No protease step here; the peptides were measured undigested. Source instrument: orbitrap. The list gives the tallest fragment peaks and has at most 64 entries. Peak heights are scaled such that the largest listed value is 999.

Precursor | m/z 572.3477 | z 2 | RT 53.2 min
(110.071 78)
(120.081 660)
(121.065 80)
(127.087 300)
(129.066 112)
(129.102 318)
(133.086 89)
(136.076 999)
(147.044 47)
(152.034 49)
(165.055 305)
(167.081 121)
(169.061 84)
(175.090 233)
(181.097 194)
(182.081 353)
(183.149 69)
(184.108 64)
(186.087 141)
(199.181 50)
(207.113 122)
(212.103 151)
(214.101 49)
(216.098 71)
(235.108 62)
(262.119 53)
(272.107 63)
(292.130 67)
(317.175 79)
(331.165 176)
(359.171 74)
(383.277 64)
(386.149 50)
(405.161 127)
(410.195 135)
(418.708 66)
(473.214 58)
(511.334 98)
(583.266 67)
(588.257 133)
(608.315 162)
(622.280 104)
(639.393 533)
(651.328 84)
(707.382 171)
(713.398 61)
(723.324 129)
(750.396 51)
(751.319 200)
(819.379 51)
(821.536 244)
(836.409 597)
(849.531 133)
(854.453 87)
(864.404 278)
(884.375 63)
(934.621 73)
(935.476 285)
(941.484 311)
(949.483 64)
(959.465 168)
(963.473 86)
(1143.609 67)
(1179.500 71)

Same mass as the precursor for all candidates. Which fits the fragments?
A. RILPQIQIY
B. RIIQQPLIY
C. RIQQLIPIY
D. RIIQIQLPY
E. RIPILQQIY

B, namely RIIQQPLIY.

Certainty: near certain
Annotated peaks: y1 = 182.081, b3 = 383.277, b4 = 511.334, b5 = 639.393, b7 = 849.531, a7 = 821.536, imm. Y = 136.076
Probably mixed in: GQMDRYLVY, 2+, precursor 572.78. Ions: b2 = 186.087, b5 = 588.257, y5 = 713.398, b6 = 751.319, b7 = 864.404, y7 = 959.465, b8 = 963.473